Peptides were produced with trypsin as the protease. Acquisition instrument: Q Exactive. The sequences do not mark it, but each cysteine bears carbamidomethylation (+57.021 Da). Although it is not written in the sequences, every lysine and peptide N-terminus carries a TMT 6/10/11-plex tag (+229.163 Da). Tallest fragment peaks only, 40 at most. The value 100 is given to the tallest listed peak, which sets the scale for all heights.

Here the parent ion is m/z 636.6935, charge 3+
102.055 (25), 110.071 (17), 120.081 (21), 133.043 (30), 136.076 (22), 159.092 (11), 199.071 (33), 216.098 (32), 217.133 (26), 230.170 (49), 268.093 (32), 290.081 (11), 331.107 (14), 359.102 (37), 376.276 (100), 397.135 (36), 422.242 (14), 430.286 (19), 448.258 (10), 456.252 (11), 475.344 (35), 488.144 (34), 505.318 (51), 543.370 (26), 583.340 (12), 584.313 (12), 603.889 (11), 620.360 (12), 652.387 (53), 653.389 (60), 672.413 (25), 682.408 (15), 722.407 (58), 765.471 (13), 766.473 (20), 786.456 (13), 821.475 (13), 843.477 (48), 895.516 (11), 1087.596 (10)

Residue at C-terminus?
Lysine (K).

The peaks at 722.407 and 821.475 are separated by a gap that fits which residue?
It works out to 99.068, which fits valine (V) (residue mass 99.068).

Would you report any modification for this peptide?
No.

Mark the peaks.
{"immonium E": 102.055, "immonium F": 120.081, "immonium C(cam)": 133.043, "cleaved tag": 230.170, "y(1)": 376.276, "b(2)": 430.286, "y(2)": 475.344, "b(3)": 543.370, "b(4)": 672.413, "y(4)": 722.407, "b(5)": 786.456, "y(5)": 821.475, "b(6)": 843.477, "b(8)": 1087.596}

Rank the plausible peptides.
TVLENGPFVSCVK
Confidence: 0.99

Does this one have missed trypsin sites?
Zero missed sites.